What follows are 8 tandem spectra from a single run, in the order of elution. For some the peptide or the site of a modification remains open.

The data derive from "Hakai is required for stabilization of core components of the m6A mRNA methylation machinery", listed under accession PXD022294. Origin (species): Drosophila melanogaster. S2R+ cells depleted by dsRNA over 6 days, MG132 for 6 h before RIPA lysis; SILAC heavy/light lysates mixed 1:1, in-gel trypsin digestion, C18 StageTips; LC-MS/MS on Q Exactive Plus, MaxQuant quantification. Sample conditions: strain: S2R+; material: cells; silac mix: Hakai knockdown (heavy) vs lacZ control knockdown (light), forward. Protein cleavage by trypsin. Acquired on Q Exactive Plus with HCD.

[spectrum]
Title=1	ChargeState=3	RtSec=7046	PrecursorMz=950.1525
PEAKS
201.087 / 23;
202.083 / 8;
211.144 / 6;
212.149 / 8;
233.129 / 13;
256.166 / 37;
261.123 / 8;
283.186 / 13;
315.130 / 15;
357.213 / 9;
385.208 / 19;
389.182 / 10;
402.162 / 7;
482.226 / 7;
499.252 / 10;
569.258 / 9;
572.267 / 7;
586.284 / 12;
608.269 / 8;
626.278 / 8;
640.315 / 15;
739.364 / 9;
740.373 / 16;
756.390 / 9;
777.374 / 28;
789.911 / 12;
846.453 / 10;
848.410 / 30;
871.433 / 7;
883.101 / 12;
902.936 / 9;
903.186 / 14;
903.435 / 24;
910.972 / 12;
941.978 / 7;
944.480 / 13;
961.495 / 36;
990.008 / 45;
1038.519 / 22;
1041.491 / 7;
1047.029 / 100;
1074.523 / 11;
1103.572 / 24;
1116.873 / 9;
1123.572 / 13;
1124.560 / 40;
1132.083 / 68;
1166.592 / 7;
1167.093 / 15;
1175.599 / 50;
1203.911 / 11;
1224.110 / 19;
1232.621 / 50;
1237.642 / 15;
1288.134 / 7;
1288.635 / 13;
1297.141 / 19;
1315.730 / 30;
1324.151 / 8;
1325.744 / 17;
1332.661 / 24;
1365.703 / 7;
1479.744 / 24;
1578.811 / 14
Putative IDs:
#1 ALAENSGINGTEIVNQLYLAHNNEAGK[Label:13C(6)15N(2)]	99%
Order not fixed by the main ion series: A1-L2, G10-T11, N22-E24, G26-K27
Interpreted peaks: y_2+ +GK[Label:13C(6)15N(2)] 212.149, y_3+ +A 283.186, y_6+ +NNE 640.315, y_7+ +H 777.374, y_8+ +A 848.410, y_9+ +L 961.495, y_10+ +Y 1124.560, y_11+ +L 1237.642, y_12+ +Q 1365.703, y_13+ +N 1479.744, y_13++ 740.373, y_14+ +V 1578.811, y_14++ 789.911, y_15++ +I 846.453, y_16++ +E 910.972, y_18++ +GT 990.008, y_19++ +N 1047.029, y_20++ +I 1103.572, y_21++ +G 1132.083, y_22++ +S 1175.599, y_23++ +N 1232.621, y_24++ +E 1297.141, y_25++ +A 1332.661, b_3+ +ALA 256.166, b_4+ +E 385.208, b_5+ +N 499.252, b_6+ +S 586.284, b_8+ +GI 756.390, y_19-NH3++ 1038.519, y_21-NH3++ 1123.572, y_22-H2O++ 1166.592, y_22-NH3++ 1167.093, y_23-NH3++ 1224.110, y_24-H2O++ 1288.134, y_24-NH3++ 1288.635, y_25-NH3++ 1324.151, b_5-NH3+ 482.226, b_6-NH3+ 569.258, b_7-NH3+ 626.278, b_8-NH3+ 739.364, a_4+ 357.213, precursor-NH3+++ 944.480, int AE 201.087, int NS 202.083, int AEN 315.130, int AENS 402.162

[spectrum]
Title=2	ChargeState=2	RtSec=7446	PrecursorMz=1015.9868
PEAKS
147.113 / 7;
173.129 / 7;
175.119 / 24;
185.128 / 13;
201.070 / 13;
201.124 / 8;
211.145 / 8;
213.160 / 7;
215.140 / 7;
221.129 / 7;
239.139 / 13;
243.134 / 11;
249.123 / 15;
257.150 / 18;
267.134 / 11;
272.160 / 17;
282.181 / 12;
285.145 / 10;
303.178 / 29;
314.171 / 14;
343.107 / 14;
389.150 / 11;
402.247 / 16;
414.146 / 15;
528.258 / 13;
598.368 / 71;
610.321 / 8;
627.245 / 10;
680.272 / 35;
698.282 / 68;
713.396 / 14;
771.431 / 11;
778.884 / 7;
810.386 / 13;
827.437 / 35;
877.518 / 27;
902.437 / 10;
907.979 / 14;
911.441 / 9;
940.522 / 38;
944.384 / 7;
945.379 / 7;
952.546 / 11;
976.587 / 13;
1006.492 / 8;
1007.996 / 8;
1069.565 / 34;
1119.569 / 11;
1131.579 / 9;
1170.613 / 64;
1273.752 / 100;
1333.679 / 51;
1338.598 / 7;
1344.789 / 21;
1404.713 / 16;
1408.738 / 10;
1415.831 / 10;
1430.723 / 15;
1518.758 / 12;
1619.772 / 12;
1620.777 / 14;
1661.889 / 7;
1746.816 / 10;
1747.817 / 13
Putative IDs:
#1 [Acetyl]-EIC[Nethylmaleimide]NAYTELNDPVVQR	85%
Order not fixed by the main ion series: E1-I2, P12-V13
Interpreted peaks: y_1+ +R 175.119, y_2+ +Q 303.178, y_3+ +V 402.247, y_5+ +PV 598.368, y_6+ +D 713.396, y_7+ +N 827.437, y_8+ +L 940.522, y_9+ +E 1069.565, y_10+ +T 1170.613, y_11+ +Y 1333.679, y_12+ +A 1404.713, y_13+ +N 1518.758, y_14+ +C[Nethylmaleimide] 1746.816, b_2+ +[Acetyl]-EI 285.145, b_4+ +C[Nethylmaleimide]N 627.245, b_5+ +A 698.282, b_2-H2O+ 267.134, b_5-H2O+ 680.272, b_7-H2O+ 944.384, a_2+ 257.150, int EL-CO 215.140, int EL 243.134, int C[Nethylmaleimide]N 343.107, int C[Nethylmaleimide]NA 414.146, b_7-H2O+ 13C 945.379, y_14+ 13C 1747.817

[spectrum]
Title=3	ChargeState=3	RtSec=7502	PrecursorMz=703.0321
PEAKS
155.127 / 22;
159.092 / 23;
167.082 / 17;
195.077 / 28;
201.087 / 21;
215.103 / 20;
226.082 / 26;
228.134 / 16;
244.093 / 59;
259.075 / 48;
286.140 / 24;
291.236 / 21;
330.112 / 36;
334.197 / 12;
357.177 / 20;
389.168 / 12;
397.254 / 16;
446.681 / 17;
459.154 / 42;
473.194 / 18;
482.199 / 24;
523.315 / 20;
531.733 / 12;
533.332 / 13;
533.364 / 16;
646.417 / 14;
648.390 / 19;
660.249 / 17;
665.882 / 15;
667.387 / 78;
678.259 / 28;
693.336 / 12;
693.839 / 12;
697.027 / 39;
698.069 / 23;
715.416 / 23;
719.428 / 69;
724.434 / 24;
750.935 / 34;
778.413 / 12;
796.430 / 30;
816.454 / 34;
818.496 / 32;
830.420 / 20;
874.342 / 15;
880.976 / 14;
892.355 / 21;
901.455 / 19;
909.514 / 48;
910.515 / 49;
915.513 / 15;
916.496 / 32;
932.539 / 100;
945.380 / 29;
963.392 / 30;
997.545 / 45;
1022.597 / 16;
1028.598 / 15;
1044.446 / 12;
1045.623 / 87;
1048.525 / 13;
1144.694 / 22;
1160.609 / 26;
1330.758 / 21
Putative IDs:
#1 QM[Oxidation]AEMAVDAVLNVADIEK[Label:13C(6)15N(2)]K[Label:13C(6)15N(2)]	99%
Order not fixed by the main ion series: Q1-M2, I16-E17
Interpreted peaks: y_1+ +K[Label:13C(6)15N(2)] 155.127, y_2+ +K[Label:13C(6)15N(2)] 291.236, y_4+ +IE 533.364, y_5+ +D 648.390, y_6+ +A 719.428, y_7+ +V 818.496, y_8+ +N 932.539, y_9+ +L 1045.623, y_9++ 523.315, y_10+ +V 1144.694, y_12+ +DA 1330.758, y_12++ 665.882, y_13++ +V 715.416, y_14++ +A 750.935, y_15++ +M 816.454, y_16++ +E 880.976, y_17++ +A 916.496, b_6+ 678.259, b_8+ +VD 892.355, b_9+ +A 963.392, y_8-NH3+ 915.513, y_9-NH3+ 1028.598, b_2-NH3+ 259.075, b_3-NH3+ 330.112, b_4-NH3+ 459.154, b_6-H2O+ 660.249, b_8-H2O+ 874.342, b_9-H2O+ 945.380, b_10-H2O+ 1044.446, precursor-H2O+++ 697.027, int AE 201.087, int VD 215.103, int LN 228.134, int AVD 286.140, int AVDA 357.177

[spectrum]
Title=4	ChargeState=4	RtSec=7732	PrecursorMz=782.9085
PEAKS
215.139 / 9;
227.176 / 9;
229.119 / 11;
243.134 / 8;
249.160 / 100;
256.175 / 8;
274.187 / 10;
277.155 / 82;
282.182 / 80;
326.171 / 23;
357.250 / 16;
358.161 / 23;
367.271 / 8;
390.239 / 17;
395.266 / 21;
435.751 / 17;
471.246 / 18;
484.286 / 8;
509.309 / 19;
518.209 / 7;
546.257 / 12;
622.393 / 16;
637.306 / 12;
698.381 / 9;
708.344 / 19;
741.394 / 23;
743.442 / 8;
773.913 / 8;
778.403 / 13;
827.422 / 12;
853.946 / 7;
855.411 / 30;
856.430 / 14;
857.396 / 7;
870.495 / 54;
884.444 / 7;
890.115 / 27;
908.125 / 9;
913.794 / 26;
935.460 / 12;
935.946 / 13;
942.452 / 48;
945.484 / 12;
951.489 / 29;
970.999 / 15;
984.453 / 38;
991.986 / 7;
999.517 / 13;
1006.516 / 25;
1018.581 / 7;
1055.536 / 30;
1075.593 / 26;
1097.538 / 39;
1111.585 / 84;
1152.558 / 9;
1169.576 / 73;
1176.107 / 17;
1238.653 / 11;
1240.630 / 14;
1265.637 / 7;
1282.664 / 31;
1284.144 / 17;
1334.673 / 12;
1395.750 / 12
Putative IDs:
#1 YLIATSEQ[Deamidated]PIAAYHRDEWLPESSLPIK	90%
Order not fixed by the main ion series: Y1-L2, P9-I10, A12-Y13, H14-L19, P20-L24, P25-K27
Interpreted peaks: y_3+ +PIK 357.250, y_8+ 870.495, y_8++ 435.751, y_14++ 853.946, y_16++ +AY 970.999, y_17++ +A 1006.516, y_19++ +PI 1111.585, y_19+++ 741.394, y_20++ +Q[Deamidated] 1176.107, y_21++ +E 1240.630, y_21+++ 827.422, y_22++ +S 1284.144, y_22+++ 856.430, y_23++ +T 1334.673, y_23+++ 890.115, y_24+++ +A 913.794, y_25+++ +I 951.489, b_2+ +YL 277.155, b_3+ +I 390.239, b_7+ 778.403, b_20-H2O++ 1169.576, a_2+ 249.160, int LI 227.176, int PIA 282.182

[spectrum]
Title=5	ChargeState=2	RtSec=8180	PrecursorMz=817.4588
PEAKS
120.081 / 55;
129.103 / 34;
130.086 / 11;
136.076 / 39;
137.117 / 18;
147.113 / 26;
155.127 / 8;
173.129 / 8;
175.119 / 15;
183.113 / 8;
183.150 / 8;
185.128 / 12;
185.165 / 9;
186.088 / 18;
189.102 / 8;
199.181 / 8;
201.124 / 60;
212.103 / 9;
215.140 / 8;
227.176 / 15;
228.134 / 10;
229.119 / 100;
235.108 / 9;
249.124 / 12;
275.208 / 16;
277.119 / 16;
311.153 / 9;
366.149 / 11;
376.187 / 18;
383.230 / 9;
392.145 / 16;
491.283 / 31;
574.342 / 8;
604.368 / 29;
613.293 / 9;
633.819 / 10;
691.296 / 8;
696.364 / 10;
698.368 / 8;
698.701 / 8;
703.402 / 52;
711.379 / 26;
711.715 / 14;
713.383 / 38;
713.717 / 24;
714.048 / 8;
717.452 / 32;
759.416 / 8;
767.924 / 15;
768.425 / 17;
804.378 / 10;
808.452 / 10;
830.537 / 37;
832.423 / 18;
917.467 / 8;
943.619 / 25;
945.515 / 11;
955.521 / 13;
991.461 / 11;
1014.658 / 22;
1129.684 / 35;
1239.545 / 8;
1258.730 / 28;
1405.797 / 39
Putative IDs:
#1 VEFQ[Deamidated]DALLLLSEKK	99%
Order not fixed by the main ion series: S11-E12
Interpreted peaks: y_1+ +K 147.113, y_2+ +K 275.208, y_4+ +SE 491.283, y_5+ +L 604.368, y_6+ +L 717.452, y_7+ +L 830.537, y_8+ +L 943.619, y_9+ +A 1014.658, y_10+ +D 1129.684, y_11+ +Q[Deamidated] 1258.730, y_12+ +F 1405.797, y_12++ 703.402, y_13++ +E 767.924, b_2+ +VE 229.119, b_3+ +F 376.187, b_6+ +Q[Deamidated]DA 691.296, b_7+ +L 804.378, b_8+ +L 917.467, y_1-H2O+ 129.103, y_1-NH3+ 130.086, y_13-NH3++ 759.416, a_2+ 201.124, precursor-H2O++ 808.452, int AL 185.128, int LL-CO 199.181, int LL 227.176, int EF-CO 249.124, int EF 277.119, int FQ[Deamidated]D 392.145, imm(F) 120.081, y_13++ 13C 768.425

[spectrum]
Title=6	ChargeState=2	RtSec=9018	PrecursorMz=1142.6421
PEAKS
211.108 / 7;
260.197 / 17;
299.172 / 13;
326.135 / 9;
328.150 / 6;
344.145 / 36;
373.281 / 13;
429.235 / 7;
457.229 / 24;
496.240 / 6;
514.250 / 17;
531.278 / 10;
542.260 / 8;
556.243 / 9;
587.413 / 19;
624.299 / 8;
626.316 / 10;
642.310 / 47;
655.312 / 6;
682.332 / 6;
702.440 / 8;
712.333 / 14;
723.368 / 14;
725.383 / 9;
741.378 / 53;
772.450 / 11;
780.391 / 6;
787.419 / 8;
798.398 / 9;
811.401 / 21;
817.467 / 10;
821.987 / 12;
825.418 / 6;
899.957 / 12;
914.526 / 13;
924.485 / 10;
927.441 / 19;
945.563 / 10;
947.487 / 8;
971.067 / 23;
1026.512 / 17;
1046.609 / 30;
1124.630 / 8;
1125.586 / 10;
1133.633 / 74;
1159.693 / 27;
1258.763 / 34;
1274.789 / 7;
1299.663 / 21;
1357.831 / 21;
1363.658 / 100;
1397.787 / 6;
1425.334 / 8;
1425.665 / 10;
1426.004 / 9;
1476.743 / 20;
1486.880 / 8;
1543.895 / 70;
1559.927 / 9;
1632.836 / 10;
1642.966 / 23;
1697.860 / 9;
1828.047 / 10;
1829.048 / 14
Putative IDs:
#1 [Acetyl]-VSDLGQVGEVVITKDDTLLLK	90%
Order not fixed by the main ion series: V1-D3, L20-K21
Interpreted peaks: y_2+ +LK 260.197, y_3+ +L 373.281, y_5+ +TL 587.413, y_6+ +D 702.440, y_7+ +D 817.467, y_8+ +K 945.563, y_9+ +T 1046.609, y_10+ +I 1159.693, y_11+ +V 1258.763, y_12+ +V 1357.831, y_13+ +E 1486.880, y_14+ +G 1543.895, y_14++ 772.450, y_15+ +V 1642.966, y_15++ 821.987, y_17+ +GQ 1828.047, y_17++ 914.526, y_18++ +L 971.067, b_3+ +[Acetyl]-VSD 344.145, b_4+ +L 457.229, b_5+ +G 514.250, b_6+ +Q 642.310, b_7+ +V 741.378, b_8+ +G 798.398, b_9+ +E 927.441, b_10+ +V 1026.512, b_11+ +V 1125.586, b_16+ 1697.860, b_17++ +T 899.957, b_2-H2O+ 211.108, b_3-H2O+ 326.135, b_5-H2O+ 496.240, b_6-H2O+ 624.299, b_7-H2O+ 723.368, b_8-H2O+ 780.391, b_18-H2O++ 947.487, a_4+ 429.235, precursor-H2O++ 1133.633, int LGQ 299.172, y_17+ 13C 1829.048

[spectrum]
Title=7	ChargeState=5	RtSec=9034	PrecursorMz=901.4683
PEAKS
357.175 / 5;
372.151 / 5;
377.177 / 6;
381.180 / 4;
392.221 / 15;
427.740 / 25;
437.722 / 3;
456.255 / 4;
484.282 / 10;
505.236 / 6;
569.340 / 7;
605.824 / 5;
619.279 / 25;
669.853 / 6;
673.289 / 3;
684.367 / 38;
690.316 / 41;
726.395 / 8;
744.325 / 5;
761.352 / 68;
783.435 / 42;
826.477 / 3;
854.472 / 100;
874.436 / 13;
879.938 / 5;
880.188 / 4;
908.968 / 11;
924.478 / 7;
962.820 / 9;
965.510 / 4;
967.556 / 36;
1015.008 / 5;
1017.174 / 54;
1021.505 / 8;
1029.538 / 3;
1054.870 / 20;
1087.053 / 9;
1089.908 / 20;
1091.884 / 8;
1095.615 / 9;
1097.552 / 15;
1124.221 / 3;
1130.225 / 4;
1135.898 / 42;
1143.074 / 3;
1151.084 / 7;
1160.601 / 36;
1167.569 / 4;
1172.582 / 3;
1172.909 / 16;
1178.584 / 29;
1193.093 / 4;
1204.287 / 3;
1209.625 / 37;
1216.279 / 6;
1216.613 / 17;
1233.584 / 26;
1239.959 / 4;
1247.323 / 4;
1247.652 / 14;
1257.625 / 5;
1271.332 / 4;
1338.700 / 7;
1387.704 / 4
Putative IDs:
#1 RAEVLDVALQDQIYDQLAQLRPRPSIYDPDFIAANQSDR picked at isotope +3	95%
Order not fixed by the main ion series: R1-V4, Q16-D28, P29-D30, S37-R39
Interpreted peaks: y_3+ +SDR 377.177, y_4+ +Q 505.236, y_5+ +N 619.279, y_6+ +A 690.316, y_7+ +A 761.352, y_7++ 381.180, y_8+ +I 874.436, y_8++ 437.722, y_9+ +F 1021.505, y_11+ +PD 1233.584, y_24+++ 924.478, y_25+++ +D 962.820, y_26+++ +Y 1017.174, y_27+++ +I 1054.870, y_28+++ +Q 1097.552, y_29+++ +D 1135.898, y_30+++ +Q 1178.584, y_31+++ +L 1216.279, y_32+++ +A 1239.959, b_4+ 456.255, b_5+ +L 569.340, b_6+ +D 684.367, b_7+ +V 783.435, b_7++ 392.221, b_8+ +A 854.472, b_8++ 427.740, b_9+ +L 967.556, b_9++ 484.282, b_10+ +Q 1095.615, b_11++ +D 605.824, b_12+ +Q 1338.700, b_12++ 669.853, b_13++ +I 726.395, b_28+++ 1089.908, b_30+++ +PD 1160.601, b_31+++ +F 1209.625, b_32+++ +I 1247.323, y_6-NH3+ 673.289, y_7-NH3+ 744.325, a_8+ 826.477, int LQD 357.175, int QDQ 372.151, y_31+++ 13C 1216.613, b_32+++ 13C 1247.652

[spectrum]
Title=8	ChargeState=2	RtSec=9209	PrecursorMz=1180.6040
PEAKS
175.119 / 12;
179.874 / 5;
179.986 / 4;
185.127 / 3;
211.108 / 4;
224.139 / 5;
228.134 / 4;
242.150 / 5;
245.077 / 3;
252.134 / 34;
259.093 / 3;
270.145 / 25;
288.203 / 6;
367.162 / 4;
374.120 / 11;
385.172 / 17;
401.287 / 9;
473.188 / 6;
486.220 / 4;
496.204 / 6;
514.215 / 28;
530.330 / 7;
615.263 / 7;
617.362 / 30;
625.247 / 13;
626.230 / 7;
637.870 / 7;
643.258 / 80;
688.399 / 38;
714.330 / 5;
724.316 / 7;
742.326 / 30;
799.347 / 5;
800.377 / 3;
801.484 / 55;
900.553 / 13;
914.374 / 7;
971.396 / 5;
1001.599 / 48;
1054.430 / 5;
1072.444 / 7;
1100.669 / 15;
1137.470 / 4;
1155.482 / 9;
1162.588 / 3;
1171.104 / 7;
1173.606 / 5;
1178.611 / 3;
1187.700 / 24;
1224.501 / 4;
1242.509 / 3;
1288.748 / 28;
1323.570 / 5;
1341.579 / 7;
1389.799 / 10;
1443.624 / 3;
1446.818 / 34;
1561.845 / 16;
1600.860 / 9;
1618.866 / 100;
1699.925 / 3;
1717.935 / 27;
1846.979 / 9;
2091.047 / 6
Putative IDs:
#1 [Acetyl]-VQDEEVGDGTTSVTVLASELLR	30%
Interpreted peaks: y_1+ +R 175.119, y_2+ +L 288.203, y_3+ +L 401.287, y_4+ +E 530.330, y_5+ +S 617.362, y_6+ +A 688.399, y_7+ +L 801.484, y_8+ +V 900.553, y_9+ +T 1001.599, y_10+ +V 1100.669, y_11+ +S 1187.700, y_12+ +T 1288.748, y_13+ +T 1389.799, y_14+ +G 1446.818, y_15+ +D 1561.845, y_16+ +G 1618.866, y_17+ +V 1717.935, y_18+ +E 1846.979, y_20+ +DE 2091.047, b_2+ +[Acetyl]-VQ 270.145, b_3+ +D 385.172, b_4+ +E 514.215, b_5+ +E 643.258, b_6+ +V 742.326, b_7+ +G 799.347, b_8+ +D 914.374, b_9+ +G 971.396, b_10+ +T 1072.444, y_16-H2O+ 1600.860, y_17-H2O+ 1699.925, b_2-H2O+ 252.134, b_3-H2O+ 367.162, b_4-H2O+ 496.204, b_5-H2O+ 625.247, b_5-NH3+ 626.230, b_6-H2O+ 724.316, b_10-H2O+ 1054.430, b_11-H2O+ 1155.482, b_12-H2O+ 1242.509, b_13-H2O+ 1341.579, b_14-NH3+ 1443.624, a_2+ 242.150, a_4+ 486.220, a_5+ 615.263, a_6+ 714.330, int LA 185.127, int DE 245.077, int EE 259.093, int DEE 374.120, int DEEV 473.188